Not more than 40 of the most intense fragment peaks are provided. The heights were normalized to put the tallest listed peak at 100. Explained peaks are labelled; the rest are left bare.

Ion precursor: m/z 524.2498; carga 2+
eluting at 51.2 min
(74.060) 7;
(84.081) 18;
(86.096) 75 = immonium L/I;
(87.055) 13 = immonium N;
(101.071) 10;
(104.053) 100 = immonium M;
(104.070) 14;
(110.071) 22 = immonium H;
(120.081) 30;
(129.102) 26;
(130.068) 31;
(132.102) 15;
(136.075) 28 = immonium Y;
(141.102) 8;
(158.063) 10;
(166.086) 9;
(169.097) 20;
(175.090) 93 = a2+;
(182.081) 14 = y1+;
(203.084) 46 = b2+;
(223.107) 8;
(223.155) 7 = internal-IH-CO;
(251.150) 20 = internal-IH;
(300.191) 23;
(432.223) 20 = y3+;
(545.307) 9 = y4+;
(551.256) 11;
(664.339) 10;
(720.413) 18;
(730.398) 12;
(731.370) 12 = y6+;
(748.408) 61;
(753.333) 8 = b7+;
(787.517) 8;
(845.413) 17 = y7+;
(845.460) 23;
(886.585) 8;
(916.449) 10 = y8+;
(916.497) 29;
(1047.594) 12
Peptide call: MANGEIHIY
P(correct): 99%
Modifications: none
Formula: C46H70N12O14S
Calculated monoisotopic mass: 1046.4855 Da
Mass error: -0.4 ppm
Share of listed intensity explained: 54%
Protein: WD repeat-containing protein 35 (WDR35, Q9P2L0)
Organism: Homo sapiens
Observed mass: 1046.485 Da
Stretches of unproven order: G4-E5

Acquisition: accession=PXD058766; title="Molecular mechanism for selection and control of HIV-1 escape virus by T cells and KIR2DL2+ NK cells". Organisms in this study: Homo sapiens and Human immunodeficiency virus 1. Sample details: strain: CD4.221-C*12:02; material: B lymphoblastoid cells; treatment: HIV-1 NL4-3 infection; genotype: virus wild type; time: 3 days post infection; extract: HLA class I peptides (W6/32 immunoprecipitation); fraction: odd fraction pool. Keep in mind that nobody digested this sample with a protease before measuring it. Recorded on Q Exactive HF.